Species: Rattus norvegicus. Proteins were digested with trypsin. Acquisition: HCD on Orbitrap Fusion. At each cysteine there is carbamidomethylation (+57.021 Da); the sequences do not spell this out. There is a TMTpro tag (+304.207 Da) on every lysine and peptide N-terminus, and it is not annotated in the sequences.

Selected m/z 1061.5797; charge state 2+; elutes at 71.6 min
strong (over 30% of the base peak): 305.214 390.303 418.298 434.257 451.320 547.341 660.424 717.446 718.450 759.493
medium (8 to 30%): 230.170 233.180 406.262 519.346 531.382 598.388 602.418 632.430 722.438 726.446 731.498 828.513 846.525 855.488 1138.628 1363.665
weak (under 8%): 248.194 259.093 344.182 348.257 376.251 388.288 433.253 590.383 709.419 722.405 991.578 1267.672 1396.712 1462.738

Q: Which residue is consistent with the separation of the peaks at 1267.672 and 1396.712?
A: The gap is 129.040, which matches glutamate (E), residue mass 129.043.

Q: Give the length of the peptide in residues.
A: 12 residues.

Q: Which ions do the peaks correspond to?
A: 434.257 [b1+]; 660.424 [b3+]; 547.341 [b2+]; 451.320 [y1+]; 305.214 [tag ion]; 759.493 [b4+]; 598.388 [y2+]; 406.262 [a1+]; 846.525 [b5+]; 519.346 [a2+]; 726.446 [y3+]; 632.430 [a3+]; 1363.665 [y8+]; 828.513 [b5-H2O+]; 855.488 [y4+]; 1138.628 [b7+]; 731.498 [a4+]; 709.419 [y3-NH3+]; 1462.738 [y9+]; 1267.672 [b8+]; 259.093 [EE internal]; 1396.712 [b9+]; 991.578 [b6-H2O+]

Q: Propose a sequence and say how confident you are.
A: ELLVSYEEEQFK
Estimated probability: 99%
Competing matches: none